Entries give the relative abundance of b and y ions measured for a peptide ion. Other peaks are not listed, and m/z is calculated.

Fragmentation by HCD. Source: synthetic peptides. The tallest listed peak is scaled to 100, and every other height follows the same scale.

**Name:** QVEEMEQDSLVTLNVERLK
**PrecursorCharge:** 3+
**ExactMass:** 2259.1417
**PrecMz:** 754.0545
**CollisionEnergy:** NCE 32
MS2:
147.113 = 7 [y1]
228.134 = 24 [b2]
260.197 = 4 [y2]
357.177 = 8 [b3]
379.730 = 2 [y6 2+]
416.298 = 17 [y3]
436.272 = 7 [y7 2+]
486.219 = 2 [b4]
486.795 = 14 [y8 2+]
536.330 = 13 [y9 2+]
545.341 = 22 [y4]
592.872 = 3 [y10 2+]
636.388 = 17 [y11 2+]
644.409 = 18 [y5]
693.901 = 22 [y12 2+]
757.930 = 34 [y13 2+]
758.452 = 93 [y6]
822.452 = 57 [y14 2+]
871.536 = 37 [y7]
887.972 = 51 [y15 2+]
952.493 = 28 [y16 2+]
972.584 = 100 [y8]
1017.015 = 39 [y17 2+]
1066.549 = 4 [y18 2+]
1071.652 = 43 [y9]
1184.736 = 8 [y10]
1386.795 = 8 [y12]

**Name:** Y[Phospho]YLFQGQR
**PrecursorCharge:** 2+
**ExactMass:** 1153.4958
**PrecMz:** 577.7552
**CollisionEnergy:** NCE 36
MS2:
175.119 = 17 [y1]
303.178 = 3 [y2]
318.167 = 1 [y5 2+]
360.199 = 34 [y3]
407.100 = 33 [b2]
488.258 = 46 [y4]
520.184 = 5 [b3]
635.326 = 100 [y5]
748.410 = 74 [y6]
911.473 = 7 [y7]

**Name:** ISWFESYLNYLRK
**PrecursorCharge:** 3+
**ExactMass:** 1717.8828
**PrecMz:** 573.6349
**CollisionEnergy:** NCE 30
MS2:
147.113 = 4 [y1]
201.123 = 27 [b2]
303.214 = 8 [y2]
347.206 = 1 [y5 2+]
403.748 = 3 [y6 2+]
416.298 = 8 [y3]
485.279 = 4 [y7 2+]
528.795 = 17 [y8 2+]
579.361 = 15 [y4]
593.317 = 31 [y9 2+]
666.851 = 90 [y10 2+]
693.404 = 35 [y5]
759.891 = 67 [y11 2+]
803.407 = 100 [y12 2+]
806.488 = 24 [y6]
969.552 = 13 [y7]
1056.584 = 34 [y8]
1185.626 = 31 [y9]
1332.695 = 18 [y10]

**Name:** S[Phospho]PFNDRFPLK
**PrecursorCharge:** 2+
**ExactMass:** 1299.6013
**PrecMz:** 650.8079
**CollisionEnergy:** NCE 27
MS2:
147.113 = 17 [y1]
260.197 = 2 [y2]
265.058 = 1 [b2]
357.250 = 11 [y3]
412.127 = 2 [b3]
445.248 = 3 [y7 2+]
504.318 = 2 [y4]
518.782 = 30 [y8 2+]
521.213 = 1 [b8 2+]
567.309 = 100 [y9 2+]
641.197 = 2 [b5]
660.419 = 11 [y5]
775.446 = 4 [y6]
889.489 = 32 [y7]
944.366 = 5 [b7]
1036.557 = 6 [y8]
1154.503 = 5 [b9]

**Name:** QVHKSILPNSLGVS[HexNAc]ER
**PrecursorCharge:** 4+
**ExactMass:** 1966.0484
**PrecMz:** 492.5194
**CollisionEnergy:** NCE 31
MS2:
175.119 = 57 [y1]
228.134 = 14 [b2]
365.193 = 25 [b3]
403.748 = 13 [b7 2+]
452.274 = 22 [b8 2+]
509.296 = 21 [b9 2+]
552.812 = 62 [b10 2+]
594.273 = 17 [y3]
693.404 = 14 [b6]
750.363 = 100 [y5]
806.488 = 100 [b7]

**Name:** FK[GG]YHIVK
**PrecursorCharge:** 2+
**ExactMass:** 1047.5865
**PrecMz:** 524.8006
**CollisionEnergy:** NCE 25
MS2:
147.113 = 76 [y1]
246.181 = 44 [y2]
359.265 = 15 [y3]
390.214 = 31 [b2]
402.214 = 23 [b5 2+]
451.266 = 19 [y6 2+]
451.748 = 23 [b6 2+]
553.277 = 10 [b3]
659.388 = 100 [y5]
690.336 = 22 [b4]
803.420 = 39 [b5]
901.525 = 12 [y6]
902.488 = 76 [b6]

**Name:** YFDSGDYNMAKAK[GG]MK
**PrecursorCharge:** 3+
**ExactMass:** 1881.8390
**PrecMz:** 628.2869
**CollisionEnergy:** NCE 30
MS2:
147.113 = 6 [y1]
278.153 = 6 [y2]
311.139 = 10 [b2]
426.166 = 5 [b3]
518.276 = 2 [y8 2+]
520.291 = 5 [y3]
591.328 = 10 [y4]
599.807 = 21 [y9 2+]
657.321 = 4 [y10 2+]
685.831 = 16 [y11 2+]
719.423 = 9 [y5]
729.347 = 33 [y12 2+]
786.861 = 100 [y13 2+]
790.460 = 11 [y6]
860.395 = 33 [y14 2+]
921.501 = 7 [y7]
1035.544 = 11 [y8]

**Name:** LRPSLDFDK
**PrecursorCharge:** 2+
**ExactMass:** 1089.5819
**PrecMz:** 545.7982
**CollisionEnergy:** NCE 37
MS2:
147.113 = 34 [y1]
262.140 = 29 [y2]
270.192 = 23 [b2]
341.698 = 2 [b6 2+]
409.208 = 18 [y3]
411.206 = 2 [y7 2+]
454.277 = 5 [b4]
524.235 = 4 [y4]
567.361 = 7 [b5]
637.319 = 2 [y5]
682.388 = 100 [b6]
724.351 = 2 [y6]
821.404 = 10 [y7]
829.457 = 8 [b7]
944.484 = 26 [b8]

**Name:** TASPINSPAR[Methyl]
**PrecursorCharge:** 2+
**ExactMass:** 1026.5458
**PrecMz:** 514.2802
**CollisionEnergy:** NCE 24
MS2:
173.092 = 20 [b2]
260.124 = 16 [b3]
336.195 = 2 [y6 2+]
357.224 = 6 [y3]
384.722 = 100 [y7 2+]
428.238 = 99 [y8 2+]
444.257 = 9 [y4]
470.261 = 2 [b5]
558.299 = 23 [y5]
671.383 = 8 [y6]
768.436 = 41 [y7]
855.468 = 21 [y8]

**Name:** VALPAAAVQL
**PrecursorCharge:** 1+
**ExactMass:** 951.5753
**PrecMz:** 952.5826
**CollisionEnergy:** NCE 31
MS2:
171.113 = 16 [b2]
260.160 = 27 [y2]
284.197 = 14 [b3]
359.229 = 10 [y3]
381.250 = 12 [b4]
452.287 = 16 [b5]
501.303 = 4 [y5]
523.324 = 67 [b6]
594.361 = 100 [b7]
669.393 = 59 [y7]
693.429 = 31 [b8]
782.477 = 12 [y8]
821.488 = 8 [b9]

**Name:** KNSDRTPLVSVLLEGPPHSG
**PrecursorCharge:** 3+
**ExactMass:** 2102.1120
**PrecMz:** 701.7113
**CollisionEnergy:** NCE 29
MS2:
163.071 = 2 [y2]
223.106 = 2 [b4 2+]
300.130 = 3 [y3]
351.680 = 1 [b6 2+]
397.183 = 9 [y4]
453.738 = 2 [y9 2+]
456.749 = 10 [b8 2+]
494.236 = 27 [y5]
506.283 = 22 [b9 2+]
549.799 = 31 [b10 2+]
551.257 = 33 [y6]
599.333 = 34 [b11 2+]
655.875 = 36 [b12 2+]
680.300 = 23 [y7]
701.390 = 100 [y14 2+]
712.417 = 15 [b13 2+]
776.938 = 9 [b14 2+]
793.384 = 30 [y8]
805.449 = 7 [b15 2+]
906.468 = 20 [y9]
912.490 = 5 [b8]
930.994 = 3 [y18 2+]
988.016 = 6 [y19 2+]
1005.536 = 4 [y10]
1011.558 = 6 [b9]
1092.568 = 7 [y11]
1098.590 = 5 [b10]
1197.659 = 6 [b11]

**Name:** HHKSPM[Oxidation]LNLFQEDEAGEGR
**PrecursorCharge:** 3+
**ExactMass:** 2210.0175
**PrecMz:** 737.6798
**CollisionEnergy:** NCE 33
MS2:
175.119 = 14 [y1]
232.140 = 22 [y2]
275.125 = 39 [b2]
367.674 = 8 [b6 2+]
418.204 = 28 [y4]
424.216 = 17 [b7 2+]
481.237 = 22 [b8 2+]
489.242 = 42 [y5]
490.252 = 14 [b4]
537.779 = 28 [b9 2+]
611.313 = 14 [b10 2+]
618.284 = 47 [y6]
675.343 = 6 [b11 2+]
733.311 = 50 [y7]
861.394 = 6 [y15 2+]
862.354 = 78 [y8]
961.467 = 6 [b8]
990.412 = 100 [y9]
1074.551 = 6 [b9]
1137.481 = 83 [y10]
1250.565 = 17 [y11]

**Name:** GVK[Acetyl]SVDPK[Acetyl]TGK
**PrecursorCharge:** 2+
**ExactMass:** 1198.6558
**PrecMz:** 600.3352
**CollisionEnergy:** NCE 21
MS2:
147.113 = 11 [y1]
204.134 = 10 [y2]
305.182 = 11 [y3]
327.203 = 49 [b3]
414.235 = 10 [b4]
513.303 = 14 [b5]
522.290 = 100 [y9 2+]
571.824 = 12 [y10 2+]
572.340 = 33 [y5]
628.330 = 11 [b6]
687.367 = 31 [y6]
786.436 = 20 [y7]
873.468 = 74 [y8]
996.536 = 5 [b9]
1043.573 = 5 [y9]

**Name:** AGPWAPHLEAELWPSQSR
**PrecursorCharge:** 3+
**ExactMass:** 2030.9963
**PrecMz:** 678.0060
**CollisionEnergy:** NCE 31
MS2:
129.066 = 2 [b2]
175.119 = 3 [y1]
226.119 = 2 [b3]
262.151 = 2 [y2]
287.651 = 23 [y5 2+]
380.690 = 3 [y6 2+]
390.210 = 2 [y3]
412.198 = 2 [b4]
477.242 = 12 [y4]
483.235 = 3 [b5]
574.294 = 100 [y5]
580.288 = 2 [b6]
726.865 = 3 [y12 2+]
760.374 = 20 [y6]
775.392 = 5 [y13 2+]
810.910 = 2 [y14 2+]
830.431 = 2 [b8]
873.458 = 6 [y7]
903.950 = 2 [y15 2+]
959.473 = 2 [b9]
1002.500 = 2 [y8]
1030.510 = 2 [b10]
1073.537 = 3 [y9]
1159.553 = 10 [b11]
1202.580 = 4 [y10]
1272.637 = 11 [b12]
1315.664 = 1 [y11]